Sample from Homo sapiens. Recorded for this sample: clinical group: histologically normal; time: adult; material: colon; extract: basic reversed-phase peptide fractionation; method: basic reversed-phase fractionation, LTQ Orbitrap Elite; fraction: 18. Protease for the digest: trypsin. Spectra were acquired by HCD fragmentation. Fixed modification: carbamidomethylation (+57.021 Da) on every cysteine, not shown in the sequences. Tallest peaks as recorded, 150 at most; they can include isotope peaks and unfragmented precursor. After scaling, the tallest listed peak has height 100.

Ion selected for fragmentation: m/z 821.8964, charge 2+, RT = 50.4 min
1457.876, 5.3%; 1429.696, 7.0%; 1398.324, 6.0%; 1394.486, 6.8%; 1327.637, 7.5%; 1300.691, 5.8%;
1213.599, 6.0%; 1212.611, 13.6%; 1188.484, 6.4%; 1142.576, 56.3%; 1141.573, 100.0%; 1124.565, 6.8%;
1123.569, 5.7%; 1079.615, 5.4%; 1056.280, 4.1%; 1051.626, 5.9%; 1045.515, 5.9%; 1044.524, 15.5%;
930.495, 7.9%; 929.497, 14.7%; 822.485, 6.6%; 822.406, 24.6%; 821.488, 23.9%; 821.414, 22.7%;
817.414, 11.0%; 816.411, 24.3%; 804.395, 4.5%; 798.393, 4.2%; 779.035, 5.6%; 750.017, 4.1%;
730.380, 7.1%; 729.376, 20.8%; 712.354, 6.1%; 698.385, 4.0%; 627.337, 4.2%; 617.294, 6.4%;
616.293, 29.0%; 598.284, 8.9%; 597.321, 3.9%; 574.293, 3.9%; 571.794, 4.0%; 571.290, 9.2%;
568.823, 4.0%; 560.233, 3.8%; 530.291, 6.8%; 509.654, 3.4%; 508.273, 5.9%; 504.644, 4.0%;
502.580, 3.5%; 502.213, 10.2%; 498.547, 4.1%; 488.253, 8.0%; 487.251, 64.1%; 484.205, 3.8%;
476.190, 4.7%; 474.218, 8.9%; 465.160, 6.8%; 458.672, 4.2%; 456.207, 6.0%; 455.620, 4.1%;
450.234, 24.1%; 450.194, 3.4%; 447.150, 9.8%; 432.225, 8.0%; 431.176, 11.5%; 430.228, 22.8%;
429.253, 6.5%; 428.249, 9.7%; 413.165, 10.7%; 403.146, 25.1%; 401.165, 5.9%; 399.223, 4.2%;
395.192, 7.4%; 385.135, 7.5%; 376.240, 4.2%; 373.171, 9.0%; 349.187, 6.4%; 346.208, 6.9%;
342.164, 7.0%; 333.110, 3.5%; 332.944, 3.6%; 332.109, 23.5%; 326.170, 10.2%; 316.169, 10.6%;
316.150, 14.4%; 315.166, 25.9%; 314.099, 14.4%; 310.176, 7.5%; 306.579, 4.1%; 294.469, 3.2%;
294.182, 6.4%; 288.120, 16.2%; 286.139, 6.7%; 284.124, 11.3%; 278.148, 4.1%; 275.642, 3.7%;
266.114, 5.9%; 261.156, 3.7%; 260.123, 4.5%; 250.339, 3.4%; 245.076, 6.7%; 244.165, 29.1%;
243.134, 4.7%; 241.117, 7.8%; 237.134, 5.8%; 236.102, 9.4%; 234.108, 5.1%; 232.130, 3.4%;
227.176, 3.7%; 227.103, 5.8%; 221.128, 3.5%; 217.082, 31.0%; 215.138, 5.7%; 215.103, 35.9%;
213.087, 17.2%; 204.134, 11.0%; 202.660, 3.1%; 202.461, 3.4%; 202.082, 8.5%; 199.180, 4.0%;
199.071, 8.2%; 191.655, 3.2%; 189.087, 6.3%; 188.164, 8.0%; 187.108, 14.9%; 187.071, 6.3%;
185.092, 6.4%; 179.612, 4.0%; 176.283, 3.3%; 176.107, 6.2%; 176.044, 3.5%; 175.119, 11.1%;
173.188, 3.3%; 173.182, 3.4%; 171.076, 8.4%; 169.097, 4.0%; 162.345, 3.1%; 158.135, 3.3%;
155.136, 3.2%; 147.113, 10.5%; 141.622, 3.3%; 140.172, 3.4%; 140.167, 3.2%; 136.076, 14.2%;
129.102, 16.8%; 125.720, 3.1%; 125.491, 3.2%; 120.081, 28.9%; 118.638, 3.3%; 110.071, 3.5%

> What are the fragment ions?
y1 +K (147.113) | y2 +G (204.134) | y4 +PE (430.228) | y5 +G (487.251) | y6 +E (616.293) | y7 +L (729.376) | y8 +S (816.411) | y9 +L (929.497) | y10 +D (1044.524) | y11 +P (1141.573) | y11++ (571.290) | y12 +A (1212.611) | y13 +N[Deamidated] (1327.637) | b2 +VD (215.103) | b3 +T (316.150) | b4 +N[Deamidated] (431.176) | b5 +A (502.213) | y1-H2O (129.102) | y3-H2O (315.166) | y6-H2O (598.284) | y7-NH3 (712.354) | y8-H2O (798.393) | y11-H2O (1123.569) | b4-H2O (413.165) | b5-H2O (484.205) | a2 (187.108) | a5 (474.218) | AP internal (169.097) | PD-CO internal (185.092) | N[Deamidated]A internal (187.071) | DT-CO internal (189.087) | DT-H2O internal (199.071) | PD internal (213.087) | LE-CO internal (215.138) | DT internal (217.082) | PE internal (227.103) | LE internal (243.134) | N[Deamidated]AP internal (284.124) | TN[Deamidated]A internal (288.120) | DTN[Deamidated]-H2O internal (314.099) | PDL internal (326.170) | DTN[Deamidated] internal (332.109) | DTN[Deamidated]A internal (403.146) | y3-H2O isotope (316.169) | DTN[Deamidated] internal isotope (333.110) | y5 isotope (488.253) | y11++ isotope (571.794) | y6 isotope (617.294) | y7 isotope (730.380) | y8 isotope (817.414) | y9 isotope (930.495) | y11-H2O isotope (1124.565) | y11 isotope (1142.576)

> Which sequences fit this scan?
VDTN[Deamidated]APDLSLEGPEGK
Conf.: 99%

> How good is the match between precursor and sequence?
We calculate m/z 821.8940, so the error is +3.0 ppm.

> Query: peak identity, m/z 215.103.
m/z 215.103 is due to b2, that is, the first 2 residues (VD), charge 1+.

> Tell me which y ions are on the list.
y1, y2, y4, y5, y6, y7, y8, y9, y10, y11, y12 and y13.

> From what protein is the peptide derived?
Neuroblast differentiation-associated protein AHNAK (AHNAK, Q09666), residues 1034 to 1049.